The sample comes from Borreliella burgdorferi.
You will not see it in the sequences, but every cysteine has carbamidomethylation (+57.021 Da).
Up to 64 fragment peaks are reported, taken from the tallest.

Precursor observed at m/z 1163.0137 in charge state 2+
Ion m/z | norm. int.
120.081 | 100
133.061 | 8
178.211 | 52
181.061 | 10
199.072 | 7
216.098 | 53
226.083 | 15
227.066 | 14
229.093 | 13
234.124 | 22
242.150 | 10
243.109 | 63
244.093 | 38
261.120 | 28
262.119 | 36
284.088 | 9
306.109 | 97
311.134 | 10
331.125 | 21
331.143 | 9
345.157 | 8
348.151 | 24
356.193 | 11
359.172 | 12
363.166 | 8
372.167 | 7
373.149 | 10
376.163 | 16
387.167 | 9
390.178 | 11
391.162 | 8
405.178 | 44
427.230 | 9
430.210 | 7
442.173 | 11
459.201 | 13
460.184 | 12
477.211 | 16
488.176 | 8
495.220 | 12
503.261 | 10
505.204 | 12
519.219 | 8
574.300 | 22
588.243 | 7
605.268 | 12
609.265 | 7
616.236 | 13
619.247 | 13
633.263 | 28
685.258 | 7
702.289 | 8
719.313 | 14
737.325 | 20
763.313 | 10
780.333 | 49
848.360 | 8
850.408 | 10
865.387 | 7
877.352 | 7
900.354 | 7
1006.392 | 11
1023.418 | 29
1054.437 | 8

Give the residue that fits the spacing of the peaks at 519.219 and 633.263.
The peaks are 114.044 apart, matching asparagine (N) with residue mass 114.043.

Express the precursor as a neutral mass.
M = (m/z − 1.00728) × 2 = 2324.013 Da.

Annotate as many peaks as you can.
133.061 = y(1)+ +N, 261.120 = y(2)+ +Q, 348.151 = y(3)+ +S, 495.220 = y(4)+ +F, 609.265 = y(5)+ +N, 737.325 = y(6)+ +Q, 850.408 = y(7)+ +L, 519.219 = b(4)+, 633.263 = b(5)+ +N, 780.333 = b(6)+ +F, 1023.418 = b(8)+ +NE, 243.109 = y(2)-H2O+, 244.093 = y(2)-NH3+, 331.125 = y(3)-NH3+, 477.211 = y(4)-H2O+, 719.313 = y(6)-H2O+, 616.236 = b(5)-NH3+, 763.313 = b(6)-NH3+, 877.352 = b(7)-NH3+, 1006.392 = b(8)-NH3+, 345.157 = internal FSQ-H2O, 356.193 = internal LQN, 363.166 = internal FSQ, 373.149 = internal FNE-H2O, 376.163 = internal NFN, 390.178 = internal QNF, 391.162 = internal FNE, 427.230 = internal ALQN, 503.261 = internal LQNF, 505.204 = internal NFNE, 120.081 = F immonium

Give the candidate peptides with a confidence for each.
#1 [Acetyl]-DFVN[Deamidated]NFNESFFALQNFSQN (85%)
#2 [Acetyl]-DFVNN[Deamidated]FNESFFALQNFSQN (15%)
Same sequence; the site is what is uncertain.

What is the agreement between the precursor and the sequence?
Theoretical m/z = 1163.0084, thus error = +4.6 ppm.

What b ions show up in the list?
b4, b5, b6 and b8.

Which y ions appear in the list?
y1, y2, y3, y4, y5, y6 and y7.